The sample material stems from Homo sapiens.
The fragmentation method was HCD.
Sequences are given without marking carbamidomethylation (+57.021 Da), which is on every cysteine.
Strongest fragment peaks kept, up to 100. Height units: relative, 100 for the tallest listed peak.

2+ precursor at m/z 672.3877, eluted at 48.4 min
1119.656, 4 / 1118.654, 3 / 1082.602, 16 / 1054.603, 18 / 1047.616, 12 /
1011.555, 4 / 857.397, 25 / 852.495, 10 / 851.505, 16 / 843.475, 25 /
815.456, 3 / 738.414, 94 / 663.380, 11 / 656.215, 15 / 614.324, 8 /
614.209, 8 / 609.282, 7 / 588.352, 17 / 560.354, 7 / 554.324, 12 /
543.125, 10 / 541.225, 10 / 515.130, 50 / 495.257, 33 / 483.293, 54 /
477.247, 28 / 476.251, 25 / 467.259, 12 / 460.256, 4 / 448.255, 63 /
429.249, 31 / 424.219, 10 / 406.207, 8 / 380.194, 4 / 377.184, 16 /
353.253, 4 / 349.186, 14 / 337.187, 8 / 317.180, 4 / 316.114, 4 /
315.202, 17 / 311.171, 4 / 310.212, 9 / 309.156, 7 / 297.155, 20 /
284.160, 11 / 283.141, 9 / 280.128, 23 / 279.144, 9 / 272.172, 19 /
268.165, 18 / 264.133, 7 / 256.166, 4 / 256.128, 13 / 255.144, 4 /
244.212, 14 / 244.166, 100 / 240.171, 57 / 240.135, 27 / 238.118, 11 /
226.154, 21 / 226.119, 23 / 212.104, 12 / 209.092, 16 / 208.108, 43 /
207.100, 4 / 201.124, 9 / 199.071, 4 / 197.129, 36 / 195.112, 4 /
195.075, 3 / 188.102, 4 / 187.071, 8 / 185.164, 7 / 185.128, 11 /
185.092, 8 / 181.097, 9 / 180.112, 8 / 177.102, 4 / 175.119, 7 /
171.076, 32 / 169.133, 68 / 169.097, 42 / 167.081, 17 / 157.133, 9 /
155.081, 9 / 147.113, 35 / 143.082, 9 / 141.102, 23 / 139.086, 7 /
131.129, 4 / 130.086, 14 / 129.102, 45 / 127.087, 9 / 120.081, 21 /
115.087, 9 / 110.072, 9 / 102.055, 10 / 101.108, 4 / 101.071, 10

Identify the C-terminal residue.
K, that is, lysine.

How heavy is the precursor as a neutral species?
Neutral mass = 2 × (m/z − 1.00728) = 1342.761 Da.

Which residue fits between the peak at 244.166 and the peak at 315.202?
Observed 71.036, residue mass 71.037, matched to alanine (A).

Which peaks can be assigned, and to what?
147.113	y1+
244.166	y2+
315.202	y3+
483.293	y5+
554.324	y6+
738.414	y8+
851.505	y9+
1047.616	y11+
1118.654	y12+
226.119	b2+
297.155	b3+
129.102	y1-H2O+
130.086	y1-NH3+
226.154	y2-H2O+
208.108	b2-H2O+
209.092	b2-NH3+
279.144	b3-H2O+
280.128	b3-NH3+
377.184	b4-NH3+
476.251	b5-NH3+
588.352	b6-H2O+
843.475	b9-H2O+
1011.555	b11-H2O+
1082.602	b12-H2O+
101.071	a1+
663.380	precursor-H2O++
238.118	int PSA-H2O
240.135	int APA
256.128	int PSA
268.165	int APV
310.212	int PVI
311.171	int APAA
337.187	int PAAP
424.219	int PSAPA
495.257	int PSAPAA
101.108	imm. K
1119.656	y12+ M+1

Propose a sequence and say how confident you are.
  QPAPVIPSAPAAPK, almost certain

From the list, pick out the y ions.
y1, y2, y3, y5, y6, y8, y9, y11 and y12.